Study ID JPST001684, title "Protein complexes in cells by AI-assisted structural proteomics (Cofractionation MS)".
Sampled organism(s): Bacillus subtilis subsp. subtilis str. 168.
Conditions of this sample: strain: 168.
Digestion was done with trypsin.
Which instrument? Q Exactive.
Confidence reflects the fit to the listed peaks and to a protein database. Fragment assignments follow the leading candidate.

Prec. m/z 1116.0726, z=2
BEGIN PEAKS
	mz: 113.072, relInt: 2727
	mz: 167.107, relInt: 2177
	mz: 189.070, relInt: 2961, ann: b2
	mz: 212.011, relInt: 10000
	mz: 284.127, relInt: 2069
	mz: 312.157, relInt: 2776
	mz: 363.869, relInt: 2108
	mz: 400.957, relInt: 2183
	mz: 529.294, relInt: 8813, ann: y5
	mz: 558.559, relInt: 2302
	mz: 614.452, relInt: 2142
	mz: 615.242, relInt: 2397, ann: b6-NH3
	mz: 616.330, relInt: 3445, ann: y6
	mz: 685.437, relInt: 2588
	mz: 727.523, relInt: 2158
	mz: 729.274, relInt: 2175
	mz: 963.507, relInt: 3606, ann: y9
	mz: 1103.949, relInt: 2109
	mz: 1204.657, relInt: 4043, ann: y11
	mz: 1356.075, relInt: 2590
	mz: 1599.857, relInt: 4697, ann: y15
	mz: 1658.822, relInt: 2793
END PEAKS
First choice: GMIDTNPQGLLQSLFSPDAVK
ID confidence: 90%
Runners-up: n/a
Modifications: none
Cleavages seen: 6 of 20
Protein's organism: Bacillus subtilis
Order taken from the database: G1-M2, I3-N6, P7-L10, L11-Q12, S13-F15, P17-K21